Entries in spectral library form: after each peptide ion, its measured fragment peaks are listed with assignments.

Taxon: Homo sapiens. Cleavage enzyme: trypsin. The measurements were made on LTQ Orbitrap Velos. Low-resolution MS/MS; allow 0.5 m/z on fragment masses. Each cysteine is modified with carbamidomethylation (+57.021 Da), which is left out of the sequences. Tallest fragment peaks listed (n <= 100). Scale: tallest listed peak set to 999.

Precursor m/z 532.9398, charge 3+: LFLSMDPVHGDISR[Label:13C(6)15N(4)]
• MZ 233.11 int 83 ion a2
• MZ 234.09 int 12
• MZ 261.07 int 119 ion b2
• MZ 262.11 int 19
• MZ 374.20 int 32 ion b3
• MZ 375.30 int 12 ion b3 isotope
• MZ 445.88 int 65 ion y8^2
• MZ 446.86 int 16
• MZ 461.27 int 19
• MZ 471.31 int 24
• MZ 503.39 int 42 ion y9^2
• MZ 514.34 int 21
• MZ 515.24 int 43
• MZ 516.20 int 20
• MZ 521.26 int 32
• MZ 523.57 int 41
• MZ 524.39 int 34
• MZ 568.93 int 74 ion y10^2
• MZ 610.61 int 24
• MZ 611.49 int 67
• MZ 612.43 int 293 ion y11^2
• MZ 613.25 int 23
• MZ 615.36 int 18
• MZ 659.99 int 51
• MZ 667.60 int 148
• MZ 668.92 int 999 ion y12^2
• MZ 669.82 int 80
• MZ 672.40 int 20
• MZ 675.03 int 14
• MZ 677.41 int 16
• MZ 742.45 int 60 ion y13^2
Conf.: 0.99

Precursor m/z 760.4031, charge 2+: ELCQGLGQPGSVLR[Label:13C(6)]
• MZ 289.01 int 18
• MZ 294.10 int 30 ion y2
• MZ 361.18 int 18
• MZ 385.07 int 49 ion b3-H2O
• MZ 393.19 int 32 ion y3
• MZ 403.08 int 14
• MZ 413.11 int 13
• MZ 441.14 int 12
• MZ 466.11 int 12
• MZ 468.18 int 12
• MZ 479.17 int 12
• MZ 480.22 int 23 ion y4
• MZ 484.25 int 15
• MZ 513.24 int 21
• MZ 531.20 int 18
• MZ 537.24 int 35 ion y5
• MZ 553.13 int 21
• MZ 570.12 int 274 ion b5-H2O
• MZ 571.17 int 28
• MZ 629.31 int 35
• MZ 630.39 int 56
• MZ 633.34 int 58
• MZ 634.31 int 999 ion y6
• MZ 635.32 int 48 ion y6 isotope
• MZ 639.17 int 206 ion y12^2
• MZ 683.21 int 183 ion b6-H2O
• MZ 684.23 int 38
• MZ 698.44 int 51
• MZ 701.16 int 125 ion b6
• MZ 740.23 int 92 ion b7-H2O
• MZ 741.46 int 63
• MZ 742.33 int 175
• MZ 744.36 int 45 ion y7-H2O
• MZ 745.30 int 49 ion y7-NH3
• MZ 751.00 int 143 ion prec-H2O^2
• MZ 802.35 int 20
• MZ 815.32 int 12
• MZ 818.37 int 31
• MZ 819.36 int 447 ion y8
• MZ 820.36 int 32 ion y8 isotope
• MZ 850.24 int 33
• MZ 868.21 int 112 ion b8-H2O
• MZ 869.24 int 91
• MZ 886.25 int 340 ion b8
• MZ 887.27 int 36 ion b8 isotope
• MZ 918.31 int 36
• MZ 919.26 int 34
• MZ 920.35 int 44
• MZ 921.33 int 14
• MZ 928.30 int 15
• MZ 932.39 int 65 ion y9
• MZ 976.39 int 24
• MZ 986.53 int 13
• MZ 988.39 int 15
• MZ 989.41 int 136 ion y10
• MZ 990.47 int 13 ion y10 isotope
• MZ 1019.36 int 17
• MZ 1032.52 int 16
• MZ 1033.43 int 21
• MZ 1040.35 int 16 ion b10
• MZ 1104.45 int 15
• MZ 1117.45 int 67 ion y11
• MZ 1127.39 int 19 ion b11
• MZ 1190.37 int 10
• MZ 1208.44 int 15 ion b12-H2O
• MZ 1226.40 int 26 ion b12
• MZ 1339.51 int 27 ion b13
Conf.: 0.99

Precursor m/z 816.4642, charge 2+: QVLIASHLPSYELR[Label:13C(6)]
• MZ 294.12 int 34 ion y2
• MZ 323.19 int 12
• MZ 324.14 int 12
• MZ 341.14 int 22 ion b3
• MZ 409.26 int 15
• MZ 423.23 int 10
• MZ 436.25 int 13
• MZ 437.19 int 28 ion b4-NH3
• MZ 454.22 int 11
• MZ 498.24 int 13
• MZ 508.22 int 44 ion b5-NH3
• MZ 509.24 int 13 ion b5-NH3 isotope
• MZ 525.28 int 12
• MZ 554.29 int 17
• MZ 589.64 int 31 ion y10^2
• MZ 590.28 int 36
• MZ 594.29 int 16
• MZ 604.12 int 19
• MZ 605.23 int 18
• MZ 608.32 int 20
• MZ 646.41 int 56 ion y11^2
• MZ 662.24 int 16
• MZ 678.30 int 33
• MZ 702.97 int 126 ion y12^2
• MZ 714.32 int 42
• MZ 731.28 int 41 ion b7-H2O
• MZ 732.31 int 62 ion b7-NH3
• MZ 749.32 int 39 ion b7
• MZ 770.33 int 475 ion y6
• MZ 771.32 int 121 ion y6 isotope
• MZ 798.57 int 158
• MZ 799.34 int 91
• MZ 807.59 int 999 ion prec-H2O^2
• MZ 808.36 int 191
• MZ 845.38 int 139 ion b8-NH3
• MZ 846.39 int 57 ion b8-NH3 isotope
• MZ 862.36 int 123 ion b8
• MZ 863.39 int 46 ion b8 isotope
• MZ 883.41 int 156 ion y7
• MZ 884.38 int 50 ion y7 isotope
• MZ 933.31 int 13
• MZ 934.32 int 27
• MZ 935.40 int 25
• MZ 936.43 int 12
• MZ 937.36 int 47
• MZ 976.35 int 35
• MZ 977.39 int 21
• MZ 1020.42 int 102 ion y8
• MZ 1021.40 int 40 ion y8 isotope
• MZ 1025.42 int 13
• MZ 1026.48 int 13
• MZ 1027.47 int 17
• MZ 1050.46 int 11
• MZ 1075.38 int 18
• MZ 1076.50 int 13
• MZ 1104.42 int 23
• MZ 1105.40 int 27
• MZ 1106.42 int 27
• MZ 1107.42 int 200 ion y9
• MZ 1108.42 int 64 ion y9 isotope
• MZ 1177.62 int 11
• MZ 1178.46 int 144 ion y10
• MZ 1179.46 int 72 ion y10 isotope
• MZ 1291.61 int 33 ion y11
• MZ 1292.58 int 23 ion y11 isotope
• MZ 1321.49 int 43 ion b12-NH3
• MZ 1322.47 int 26 ion b12-NH3 isotope
• MZ 1332.53 int 18
• MZ 1334.61 int 22
• MZ 1338.48 int 21 ion b12
• MZ 1339.51 int 20 ion b12 isotope
• MZ 1404.57 int 16
• MZ 1405.63 int 14
• MZ 1434.59 int 12
Conf.: 0.99

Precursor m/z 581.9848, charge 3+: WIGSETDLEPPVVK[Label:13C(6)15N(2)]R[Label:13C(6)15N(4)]
• MZ 255.11 int 51
• MZ 272.15 int 121 ion a2
• MZ 273.15 int 22
• MZ 283.10 int 10
• MZ 300.14 int 53 ion b2
• MZ 357.26 int 123 ion b3
• MZ 478.40 int 29 ion y8^2
• MZ 535.91 int 28 ion y9^2
• MZ 538.19 int 15
• MZ 556.30 int 13
• MZ 567.16 int 29
• MZ 570.51 int 92
• MZ 572.98 int 11
• MZ 616.42 int 13
• MZ 651.00 int 19
• MZ 694.24 int 23 ion y12^2
• MZ 695.02 int 31
• MZ 713.55 int 62 ion y6
• MZ 714.46 int 30 ion y6 isotope
• MZ 723.05 int 999 ion y13^2
• MZ 723.89 int 178
• MZ 734.05 int 45
• MZ 779.58 int 69 ion y14^2
• MZ 780.44 int 18
• MZ 798.62 int 18
Conf.: 0.99

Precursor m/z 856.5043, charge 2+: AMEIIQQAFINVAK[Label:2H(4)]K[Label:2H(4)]
• MZ 261.06 int 37
• MZ 276.05 int 92
• MZ 283.19 int 46 ion y2
• MZ 294.17 int 84
• MZ 332.07 int 234 ion b3
• MZ 354.24 int 105 ion y3
• MZ 355.22 int 45
• MZ 374.20 int 51
• MZ 375.15 int 200
• MZ 393.14 int 123
• MZ 417.19 int 100 ion a4
• MZ 422.26 int 116
• MZ 426.23 int 87
• MZ 445.18 int 366 ion b4
• MZ 446.18 int 84 ion b4 isotope
• MZ 453.33 int 85 ion y4
• MZ 474.23 int 121
• MZ 492.24 int 107
• MZ 513.25 int 80
• MZ 551.29 int 164
• MZ 558.24 int 198 ion b5
• MZ 566.40 int 82
• MZ 567.38 int 352 ion y5
• MZ 568.49 int 129 ion y5 isotope
• MZ 569.41 int 85
• MZ 603.27 int 176
• MZ 621.28 int 169
• MZ 634.53 int 221 ion y11^2
• MZ 664.41 int 321
• MZ 668.38 int 143 ion b6-H2O
• MZ 669.39 int 332
• MZ 680.46 int 303 ion y6
• MZ 690.99 int 485 ion y12^2
• MZ 714.08 int 220
• MZ 725.53 int 484
• MZ 746.60 int 126
• MZ 755.38 int 268 ion y13^2
• MZ 756.11 int 174
• MZ 773.38 int 219
• MZ 791.39 int 255
• MZ 827.51 int 662 ion y7
• MZ 828.57 int 421 ion y7 isotope
• MZ 837.50 int 525
• MZ 838.50 int 999
• MZ 839.40 int 305
• MZ 844.28 int 359
• MZ 846.60 int 353
• MZ 847.59 int 307
• MZ 897.53 int 105
• MZ 898.55 int 714 ion y8
• MZ 899.52 int 249 ion y8 isotope
• MZ 901.36 int 83
• MZ 921.43 int 531
• MZ 922.53 int 118
• MZ 971.65 int 384
• MZ 972.38 int 465
• MZ 981.24 int 263
• MZ 1009.56 int 233 ion y9-NH3
• MZ 1026.58 int 628 ion y9
• MZ 1027.56 int 257 ion y9 isotope
• MZ 1032.47 int 254 ion b9
• MZ 1034.51 int 168
• MZ 1046.56 int 146
• MZ 1085.55 int 61
• MZ 1091.52 int 614
• MZ 1092.56 int 160
• MZ 1136.68 int 167 ion y10-H2O
• MZ 1137.61 int 333
• MZ 1138.58 int 174
• MZ 1145.53 int 182 ion b10
• MZ 1146.47 int 100 ion b10 isotope
• MZ 1153.65 int 156
• MZ 1154.62 int 872 ion y10
• MZ 1155.63 int 393 ion y10 isotope
• MZ 1220.57 int 499
• MZ 1221.51 int 122
• MZ 1250.73 int 71 ion y11-NH3
• MZ 1259.55 int 60 ion b11
• MZ 1266.67 int 106
• MZ 1267.69 int 535 ion y11
• MZ 1268.67 int 235 ion y11 isotope
• MZ 1272.36 int 68
• MZ 1319.60 int 458
• MZ 1320.65 int 115
• MZ 1341.62 int 33 ion b12-NH3
• MZ 1358.60 int 210 ion b12
• MZ 1359.61 int 97 ion b12 isotope
• MZ 1380.74 int 83 ion y12
• MZ 1381.75 int 42 ion y12 isotope
• MZ 1412.68 int 34 ion b13-NH3
• MZ 1418.65 int 140
• MZ 1419.60 int 40
• MZ 1429.65 int 103 ion b13
• MZ 1430.59 int 50 ion b13 isotope
• MZ 1449.59 int 28
• MZ 1513.60 int 64
• MZ 1514.58 int 29
• MZ 1531.71 int 66
• MZ 1532.76 int 32
• MZ 1579.59 int 34
Conf.: 0.99